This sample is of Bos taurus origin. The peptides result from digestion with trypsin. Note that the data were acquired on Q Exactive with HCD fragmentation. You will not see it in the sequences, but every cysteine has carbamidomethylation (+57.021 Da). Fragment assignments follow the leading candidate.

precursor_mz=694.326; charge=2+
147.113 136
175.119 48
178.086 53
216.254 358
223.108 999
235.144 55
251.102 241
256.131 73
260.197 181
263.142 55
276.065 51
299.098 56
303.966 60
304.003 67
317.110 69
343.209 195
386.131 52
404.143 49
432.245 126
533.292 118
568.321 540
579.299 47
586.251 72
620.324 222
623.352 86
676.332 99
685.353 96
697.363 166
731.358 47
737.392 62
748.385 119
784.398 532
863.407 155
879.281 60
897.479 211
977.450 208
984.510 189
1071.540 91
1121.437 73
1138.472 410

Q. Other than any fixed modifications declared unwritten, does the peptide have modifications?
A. No modifications to list.

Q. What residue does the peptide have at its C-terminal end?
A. That is arginine (R).

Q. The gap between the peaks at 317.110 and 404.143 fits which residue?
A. A gap of 87.033 fits serine (S), residue mass 87.032.

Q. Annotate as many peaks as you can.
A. y1 (175.119); y3 (343.209); y5 (568.321); y6 (697.363); y7 (784.398); y8 (897.479); y9 (984.510); y10 (1071.540); b4 (317.110); b5 (404.143); b4-H2O (299.098); b5-H2O (386.131); b7-H2O (586.251)

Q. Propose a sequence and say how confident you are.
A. GGSDSSLSEPQPAR
Posterior probability: 99%